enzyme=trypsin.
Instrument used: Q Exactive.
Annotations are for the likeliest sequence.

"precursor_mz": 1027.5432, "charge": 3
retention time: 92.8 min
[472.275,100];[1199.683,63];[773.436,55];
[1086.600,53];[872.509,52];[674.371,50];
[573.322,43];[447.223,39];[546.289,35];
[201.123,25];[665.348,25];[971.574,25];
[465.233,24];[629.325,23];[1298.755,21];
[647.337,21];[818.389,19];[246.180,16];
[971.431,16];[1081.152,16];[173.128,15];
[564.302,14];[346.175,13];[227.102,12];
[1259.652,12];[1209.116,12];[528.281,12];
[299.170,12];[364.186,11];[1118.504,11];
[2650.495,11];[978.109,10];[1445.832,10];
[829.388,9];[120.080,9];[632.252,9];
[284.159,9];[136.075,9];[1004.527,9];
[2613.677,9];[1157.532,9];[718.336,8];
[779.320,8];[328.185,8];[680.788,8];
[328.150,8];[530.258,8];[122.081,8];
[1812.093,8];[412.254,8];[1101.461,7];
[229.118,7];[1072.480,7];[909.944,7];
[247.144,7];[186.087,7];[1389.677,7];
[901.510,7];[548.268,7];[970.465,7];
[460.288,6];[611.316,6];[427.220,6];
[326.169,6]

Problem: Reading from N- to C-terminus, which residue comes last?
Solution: Lysine [K].

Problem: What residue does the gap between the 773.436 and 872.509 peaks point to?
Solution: The peaks are 99.073 apart, matching valine (V) with residue mass 99.068.

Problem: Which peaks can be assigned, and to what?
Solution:
y2 +VK	246.180
y4 +PE	472.275
y5 +T	573.322
y6 +T	674.371
y7 +V	773.436
y8 +V	872.509
y9 +V	971.574
y10 +D	1086.600
y11 +L	1199.683
y12 +V	1298.755
y13 +F	1445.832
b2 +TV	201.123
b3 +Y	364.186
b4 +T	465.233
b5 +V	564.302
b6 +T	665.348
b9 +PEI	1004.527
b3-18	346.175
b4-18	447.223
b5-18	546.289
b6-18	647.337
a2	173.128
int. PE	227.102
int. LD	229.118
int. FV	247.144
int. PEV	326.169
int. TPE	328.150
int. VLD	328.185
int. VTPE	427.220
immonium F	120.080
immonium Y	136.075

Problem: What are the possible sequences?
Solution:
1. TVYTVTPEISSDVNEFVLDVVVTTPEVK [99%]

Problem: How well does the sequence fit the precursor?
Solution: Calculated m/z: 1027.5357; error: +7.3 ppm.